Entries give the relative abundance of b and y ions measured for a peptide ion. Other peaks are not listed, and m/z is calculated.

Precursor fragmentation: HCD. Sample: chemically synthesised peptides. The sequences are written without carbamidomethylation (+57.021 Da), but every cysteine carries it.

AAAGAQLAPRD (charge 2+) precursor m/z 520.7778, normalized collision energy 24
143.081	34	b(2)
214.119	21	b(3)
271.140	26	b(4)
290.146	4	y(2)
342.177	32	b(5)
350.193	10	y(6)++
385.711	5	y(7)++
387.199	98	y(3)
414.222	5	y(8)++
449.741	68	y(9)++
454.259	4	b(10)++
458.236	100	y(4)
470.236	20	b(6)
485.259	14	y(10)++
571.320	67	y(5)
583.320	29	b(7)
654.357	23	b(8)
699.378	56	y(6)
770.416	18	y(7)
827.437	44	y(8)
898.474	25	y(9)

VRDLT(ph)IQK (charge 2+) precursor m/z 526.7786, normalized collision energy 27
147.113	100	y(1)
256.177	10	b(2)
275.171	39	y(2)
371.204	17	b(3)
388.255	41	y(3)
484.288	25	b(4)
682.354	7	y(5)
778.386	11	b(6)
797.380	8	y(6)
906.444	45	b(7)

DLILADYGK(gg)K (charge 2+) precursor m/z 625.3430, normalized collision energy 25
147.113	5	y(1)
229.118	87	b(2)
342.202	97	b(3)
389.251	3	y(2)
446.272	14	y(3)
454.745	10	y(7)++
455.286	22	b(4)
511.287	38	y(8)++
526.324	10	b(5)
567.830	2	y(9)++
609.336	24	y(4)
641.350	4	b(6)
724.362	42	y(5)
795.400	93	y(6)
804.414	2	b(7)
908.484	100	y(7)
1021.568	17	y(8)
1103.573	2	b(9)

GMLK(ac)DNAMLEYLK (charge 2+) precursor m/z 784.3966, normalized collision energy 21
147.113	11	y(1)
189.069	12	b(2)
260.197	10	y(2)
302.153	14	b(3)
423.260	21	y(3)
472.259	28	b(4)
552.303	17	y(4)
587.286	8	b(5)
633.824	34	y(10)++
665.387	12	y(5)
690.366	100	y(11)++
701.329	2	b(6)
755.886	8	y(12)++
772.366	6	b(7)
796.427	17	y(6)
867.464	14	y(7)
903.406	5	b(8)
981.507	19	y(8)
1016.490	6	b(9)
1096.534	73	y(9)
1145.533	9	b(10)
1266.640	35	y(10)
1308.596	6	b(11)
1379.724	8	y(11)
1421.680	6	b(12)

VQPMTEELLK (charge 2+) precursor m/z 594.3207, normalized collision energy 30
147.113	2	y(1)
228.134	37	b(2)
260.197	1	y(2)
373.281	1	y(3)
480.757	41	y(8)++
502.324	2	y(4)
631.366	1	y(5)
732.414	10	y(6)
863.454	6	y(7)
960.507	100	y(8)

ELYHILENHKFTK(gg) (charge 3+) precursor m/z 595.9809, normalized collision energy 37
243.134	70	b(2)
261.156	50	y(1)
362.203	35	y(2)
509.259	34	y(7)++
543.256	100	b(4)
575.288	10	b(9)++
637.367	17	y(4)
639.336	50	b(10)++
656.340	64	b(5)
712.870	12	b(11)++
763.394	21	b(12)++
774.426	28	y(5)
888.469	11	y(6)
898.467	28	b(7)
1012.510	12	b(8)
1130.595	33	y(8)
1243.679	10	y(9)